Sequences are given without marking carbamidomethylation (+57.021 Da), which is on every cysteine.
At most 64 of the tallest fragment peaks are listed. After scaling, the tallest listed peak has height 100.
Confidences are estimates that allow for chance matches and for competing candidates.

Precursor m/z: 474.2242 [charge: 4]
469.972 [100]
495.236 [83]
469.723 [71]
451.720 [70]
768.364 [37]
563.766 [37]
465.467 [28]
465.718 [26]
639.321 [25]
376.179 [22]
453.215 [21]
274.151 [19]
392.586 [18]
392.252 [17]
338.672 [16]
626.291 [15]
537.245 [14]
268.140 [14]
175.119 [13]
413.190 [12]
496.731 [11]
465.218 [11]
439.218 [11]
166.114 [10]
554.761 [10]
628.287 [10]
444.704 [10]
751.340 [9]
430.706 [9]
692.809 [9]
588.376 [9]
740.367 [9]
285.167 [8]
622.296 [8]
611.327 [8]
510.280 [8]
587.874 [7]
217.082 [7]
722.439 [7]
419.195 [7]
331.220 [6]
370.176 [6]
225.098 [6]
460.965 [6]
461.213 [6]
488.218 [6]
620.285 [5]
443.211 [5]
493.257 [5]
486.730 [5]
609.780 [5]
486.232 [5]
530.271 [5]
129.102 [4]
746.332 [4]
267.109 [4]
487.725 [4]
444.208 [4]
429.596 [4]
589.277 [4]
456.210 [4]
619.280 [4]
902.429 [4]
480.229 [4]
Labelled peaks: y2++ (166.114), y1 (175.119), internal ES (217.082), internal HS (225.098), internal EH (267.109), b2-NH3 (268.140), y4++ (274.151), b2 (285.167), y2 (331.220), y5++ (338.672), y9+++ (376.179), y10+++ (419.195), y7-NH3++ (443.211), b7-H2O++ (444.208), b7-NH3++ (444.704), y7++ (451.720), b7++ (453.215), parent-H2O++++ (469.723), parent-NH3++++ (469.972), y8-H2O++ (486.232), y8-H2O++ isotope (486.730), b8-H2O++ (487.725), b8-NH3++ (488.218), b4-NH3 (493.257), y8++ (495.236), b8++ (496.731), b4 (510.280), y4-NH3 (530.271), y13+++ (537.245), y9-H2O++ (554.761), y9++ (563.766), y14+++ (589.277), b10++ (609.780), a5 (611.327), y10-H2O++ (619.280), b5-NH3 (622.296), y10++ (628.287), b5 (639.321), y11++ (692.809), a6 (740.367), b6-NH3 (751.340), b6 (768.364), y7 (902.429)
First choice: QRPQEEHSPEESERR
Confidence: almost certain
Mods: none | Precursor error: -2.5 ppm | Explained intensity: 78% | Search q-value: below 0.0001 | Taxon: Mus musculus

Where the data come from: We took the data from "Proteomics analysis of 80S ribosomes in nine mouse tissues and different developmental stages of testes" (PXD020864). Species sampled: Mus musculus. Experimental condition: material: kidney; time: adult; extract: 80S ribosome (monosome) proteins. Digested with trypsin. Data were collected with HCD fragmentation on Orbitrap Fusion Lumos.